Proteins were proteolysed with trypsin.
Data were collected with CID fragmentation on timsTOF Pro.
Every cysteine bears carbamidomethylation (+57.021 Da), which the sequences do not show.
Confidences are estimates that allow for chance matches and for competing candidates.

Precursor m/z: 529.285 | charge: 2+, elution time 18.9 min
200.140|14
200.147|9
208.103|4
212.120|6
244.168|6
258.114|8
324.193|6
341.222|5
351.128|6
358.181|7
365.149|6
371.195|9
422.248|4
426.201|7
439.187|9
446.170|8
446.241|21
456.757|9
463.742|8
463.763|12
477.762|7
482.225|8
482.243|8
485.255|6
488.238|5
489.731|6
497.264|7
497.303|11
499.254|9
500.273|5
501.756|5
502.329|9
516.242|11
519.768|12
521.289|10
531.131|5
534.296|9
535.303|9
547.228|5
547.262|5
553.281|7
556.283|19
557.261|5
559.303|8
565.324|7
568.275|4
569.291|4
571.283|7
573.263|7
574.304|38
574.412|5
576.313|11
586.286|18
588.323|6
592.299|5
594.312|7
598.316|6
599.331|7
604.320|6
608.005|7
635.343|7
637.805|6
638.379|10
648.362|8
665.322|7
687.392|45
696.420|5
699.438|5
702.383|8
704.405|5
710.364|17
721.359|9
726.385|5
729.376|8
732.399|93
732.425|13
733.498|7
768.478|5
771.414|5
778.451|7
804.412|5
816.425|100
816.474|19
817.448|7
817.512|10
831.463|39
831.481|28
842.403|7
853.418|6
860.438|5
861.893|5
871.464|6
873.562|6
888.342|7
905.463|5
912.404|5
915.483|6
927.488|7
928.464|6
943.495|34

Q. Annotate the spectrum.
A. 446.241 (y4), 574.304 (y5), 687.392 (y6), 816.425 (y7), 371.195 (b3), 358.181 (y3-NH3), 556.283 (y5-H2O), 557.261 (y5-NH3), 463.742 (y8-H2O(2+)), 499.254 (internal QELQ)

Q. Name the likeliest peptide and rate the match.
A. LQELQAAER, probability 0.95